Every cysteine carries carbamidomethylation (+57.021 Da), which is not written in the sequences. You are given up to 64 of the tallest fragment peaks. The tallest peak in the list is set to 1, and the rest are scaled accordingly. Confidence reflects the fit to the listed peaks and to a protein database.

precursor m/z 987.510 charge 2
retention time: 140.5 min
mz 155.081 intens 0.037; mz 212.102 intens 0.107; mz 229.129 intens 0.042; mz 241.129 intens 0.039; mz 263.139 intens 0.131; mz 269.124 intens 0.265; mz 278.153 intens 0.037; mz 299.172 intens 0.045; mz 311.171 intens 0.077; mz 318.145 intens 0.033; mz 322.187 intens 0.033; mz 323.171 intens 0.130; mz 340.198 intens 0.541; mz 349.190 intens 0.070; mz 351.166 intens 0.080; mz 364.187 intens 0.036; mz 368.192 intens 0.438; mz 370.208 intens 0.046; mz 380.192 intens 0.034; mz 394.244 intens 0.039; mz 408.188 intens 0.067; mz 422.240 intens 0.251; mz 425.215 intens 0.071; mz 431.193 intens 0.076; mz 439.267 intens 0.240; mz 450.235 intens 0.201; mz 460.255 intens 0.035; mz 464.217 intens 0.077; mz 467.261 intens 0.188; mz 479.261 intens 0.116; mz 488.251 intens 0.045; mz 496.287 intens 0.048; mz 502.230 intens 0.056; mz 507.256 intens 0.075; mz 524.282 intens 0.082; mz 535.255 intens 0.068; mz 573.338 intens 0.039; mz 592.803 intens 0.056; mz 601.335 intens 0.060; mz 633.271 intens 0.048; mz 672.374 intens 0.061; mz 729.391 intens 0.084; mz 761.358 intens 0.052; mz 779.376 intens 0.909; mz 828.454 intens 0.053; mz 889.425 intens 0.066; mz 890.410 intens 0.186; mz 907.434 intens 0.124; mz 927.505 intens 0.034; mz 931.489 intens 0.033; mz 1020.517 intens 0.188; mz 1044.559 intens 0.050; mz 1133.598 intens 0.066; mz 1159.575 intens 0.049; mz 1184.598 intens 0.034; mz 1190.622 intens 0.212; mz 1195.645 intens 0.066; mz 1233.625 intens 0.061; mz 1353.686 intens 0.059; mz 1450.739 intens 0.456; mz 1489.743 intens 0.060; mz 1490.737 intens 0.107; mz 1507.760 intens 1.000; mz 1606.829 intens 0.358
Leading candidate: GPNVVGPYGLLQPFADAMK
Certainty: firm, 99%
Modified residues: none; Formula: C91H140N22O25S; Monoisotopic mass: 1973.0081 Da; Intensity explained: 81%; Bonds covered: 15 of 18; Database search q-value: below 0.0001; Protein: NADH-ubiquinone oxidoreductase chain 1 (MT-ND1, P03886); Residues: 36-54; Precursor neutral mass: 1973.005 Da; Residues the ladder does not order: G1-P2, P13-F14, M18-K19
Peak labels: b(2) 155.081 | int(PN) 212.102 | a(3) 241.129 | b(3) 269.124 | y(2) 278.153 | int(PNV) 311.171 | int(GPY) 318.145 | a(4) 340.198 | y(3) 349.190 | b(4)-NH3 351.166 | b(4) 368.192 | int(NVVG) 370.208 | int(PFAD) 431.193 | a(5) 439.267 | b(5)-NH3 450.235 | y(4) 464.217 | b(5) 467.261 | a(6) 496.287 | int(PFADA) 502.230 | b(6)-NH3 507.256 | b(6) 524.282 | y(5) 535.255 | int(PFADAM) 633.271 | int(PYGLLQ) 672.374 | y(7)-H2O 761.358 | y(7) 779.376 | y(8)-H2O 889.425 | y(8)-NH3 890.410 | y(8) 907.434 | y(9) 1020.517 | y(10) 1133.598 | y(11) 1190.622 | b(12) 1195.645 | y(12) 1353.686 | y(13) 1450.739 | y(14)-H2O 1489.743 | y(14)-NH3 1490.737 | y(14) 1507.760 | y(15) 1606.829

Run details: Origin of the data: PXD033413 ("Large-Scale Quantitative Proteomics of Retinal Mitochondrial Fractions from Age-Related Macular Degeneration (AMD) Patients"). The sample originates from Homo sapiens. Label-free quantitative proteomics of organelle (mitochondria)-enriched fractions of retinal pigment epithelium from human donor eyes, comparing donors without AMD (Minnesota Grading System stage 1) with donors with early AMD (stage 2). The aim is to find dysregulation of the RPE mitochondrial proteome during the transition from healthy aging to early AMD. Recorded for this sample: material: retinal pigment epithelium, organelle-enriched fraction; clinical group: no AMD (Minnesota Grading System stage 1). Digested with trypsin. Acquisition was done on Orbitrap Fusion Lumos.